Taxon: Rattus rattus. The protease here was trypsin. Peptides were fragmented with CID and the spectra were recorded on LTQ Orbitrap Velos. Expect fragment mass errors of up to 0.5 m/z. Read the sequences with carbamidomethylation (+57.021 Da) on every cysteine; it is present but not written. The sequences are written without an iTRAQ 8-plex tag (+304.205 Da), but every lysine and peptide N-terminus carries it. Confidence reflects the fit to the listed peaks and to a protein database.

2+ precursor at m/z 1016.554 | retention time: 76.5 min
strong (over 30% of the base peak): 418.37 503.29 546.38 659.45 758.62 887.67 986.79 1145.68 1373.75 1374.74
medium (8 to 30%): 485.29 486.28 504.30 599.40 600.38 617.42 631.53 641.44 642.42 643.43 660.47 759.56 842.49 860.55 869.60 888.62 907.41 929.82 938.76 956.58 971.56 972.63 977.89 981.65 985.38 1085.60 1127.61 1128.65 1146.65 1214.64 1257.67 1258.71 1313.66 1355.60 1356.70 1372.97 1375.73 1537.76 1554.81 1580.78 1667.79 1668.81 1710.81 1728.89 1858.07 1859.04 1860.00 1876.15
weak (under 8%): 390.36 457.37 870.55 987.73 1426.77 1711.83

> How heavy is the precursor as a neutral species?
2031.093 Da, found by subtracting 1.00728 from the m/z and multiplying the difference by 2.

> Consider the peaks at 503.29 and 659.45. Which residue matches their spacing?
The observed gap, 156.16, agrees with the residue mass of arginine (R), 156.10.

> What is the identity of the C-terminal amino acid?
R (arginine).

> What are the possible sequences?
IQLVEEELDRAQER
Probability correct: 0.99

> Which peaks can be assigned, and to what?
m/z 390.36: a1
m/z 418.37: b1
m/z 485.29: y4-H2O
m/z 503.29: y4
m/z 504.30: y4 iso1
m/z 546.38: b2
m/z 631.53: a3
m/z 641.44: y5-H2O or b3-H2O
m/z 642.42: y5-NH3 or b3-NH3
m/z 659.45: y5
m/z 660.47: y5 iso1
m/z 758.62: b4
m/z 759.56: b4 iso1
m/z 869.60: b5-H2O
m/z 887.67: b5
m/z 888.62: b5 iso1
m/z 1127.61: y9-H2O or b7-H2O
m/z 1145.68: y9
m/z 1146.65: y9 iso1
m/z 1257.67: y10-NH3
m/z 1258.71: b8
m/z 1373.75: y11
m/z 1374.74: y11 iso1
m/z 1728.89: b12
m/z 1858.07: b13
m/z 1859.04: b13 iso1

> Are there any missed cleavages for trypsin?
The missed-cleavage count is 1, with no cut after R10.

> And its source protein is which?
Tropomyosin beta chain (Tpm2, P58775, Rattus norvegicus), residues 92 to 105; it is shared, with other genes numbering 4.

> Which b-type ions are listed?
b1, b2, b4, b5, b8, b12 and b13.

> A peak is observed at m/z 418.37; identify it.
The peak at m/z 418.37 belongs to b1, i.e. the first residue (I), charge 1+.